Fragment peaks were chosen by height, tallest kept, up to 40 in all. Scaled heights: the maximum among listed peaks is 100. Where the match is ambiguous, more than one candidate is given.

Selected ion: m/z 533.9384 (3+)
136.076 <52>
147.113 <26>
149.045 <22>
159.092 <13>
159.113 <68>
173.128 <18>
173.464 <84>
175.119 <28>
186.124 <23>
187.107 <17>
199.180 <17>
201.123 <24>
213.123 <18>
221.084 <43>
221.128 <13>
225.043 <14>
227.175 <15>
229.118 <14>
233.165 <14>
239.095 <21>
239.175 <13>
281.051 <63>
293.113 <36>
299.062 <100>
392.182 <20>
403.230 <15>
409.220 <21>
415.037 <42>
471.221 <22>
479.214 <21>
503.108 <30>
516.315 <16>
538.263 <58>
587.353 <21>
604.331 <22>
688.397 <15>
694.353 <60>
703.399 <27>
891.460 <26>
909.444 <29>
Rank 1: SVYEVISQGVESFR
Match confidence: confident
Modifications: none; Molecular formula: C71H110N18O24; Explained intensity: 31%; Backbone bonds with an ion: 7 of 13; Measured neutral mass: 1598.793 Da; Order taken from the database: S1-V2, Y3-E4, V5-I6, S7-Q8, G9-V10, S12-F13
Peak assignments:
- imm Y, 136.08
- a2, 159.11
- y1, 175.12
- b2, 187.11
- internal VYE, 392.18
- y3, 409.22
- b4, 479.21
- y4, 538.26
- y6, 694.35
- y8, 909.44

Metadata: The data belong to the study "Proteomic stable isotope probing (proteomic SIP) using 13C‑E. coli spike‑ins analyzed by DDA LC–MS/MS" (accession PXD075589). Experimental condition: organism: mouse gut microbiome with Escherichia coli spike-in; material: feces peptides spiked with E. coli peptides; treatment: 13C-labeled E. coli peptide spike-in; dose: 2 atom% 13C. Proteolytic enzyme: trypsin. Instrument: Orbitrap Fusion (fragmentation by HCD).